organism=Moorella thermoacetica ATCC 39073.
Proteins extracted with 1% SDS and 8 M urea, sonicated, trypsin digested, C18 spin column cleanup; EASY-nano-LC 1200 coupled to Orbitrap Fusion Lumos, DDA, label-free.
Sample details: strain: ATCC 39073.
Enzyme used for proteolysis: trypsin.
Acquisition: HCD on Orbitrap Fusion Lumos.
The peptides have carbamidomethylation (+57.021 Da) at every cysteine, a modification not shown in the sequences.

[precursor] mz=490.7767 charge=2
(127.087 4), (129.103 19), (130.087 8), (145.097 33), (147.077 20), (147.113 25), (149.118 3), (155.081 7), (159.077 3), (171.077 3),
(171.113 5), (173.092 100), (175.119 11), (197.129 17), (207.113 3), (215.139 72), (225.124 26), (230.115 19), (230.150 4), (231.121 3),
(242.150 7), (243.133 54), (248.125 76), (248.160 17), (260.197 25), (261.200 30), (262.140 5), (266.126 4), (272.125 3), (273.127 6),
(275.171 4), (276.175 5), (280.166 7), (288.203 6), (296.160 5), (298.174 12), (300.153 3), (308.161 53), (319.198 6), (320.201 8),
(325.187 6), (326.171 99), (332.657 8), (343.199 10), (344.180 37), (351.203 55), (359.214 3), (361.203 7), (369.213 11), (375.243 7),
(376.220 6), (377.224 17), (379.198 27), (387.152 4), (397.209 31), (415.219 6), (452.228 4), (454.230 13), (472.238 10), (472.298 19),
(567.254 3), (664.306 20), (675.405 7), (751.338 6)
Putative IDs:
- HQVLLQDK, probability 45%
- ASFEASKLK, probability 5%
The fragments do not clearly separate these candidates.
Labelled peaks for the first candidate: 351.203 b6-H2O^2+, 147.113 y1, 129.103 y1-H2O, 130.087 y1-NH3, 262.140 y2, 266.126 b2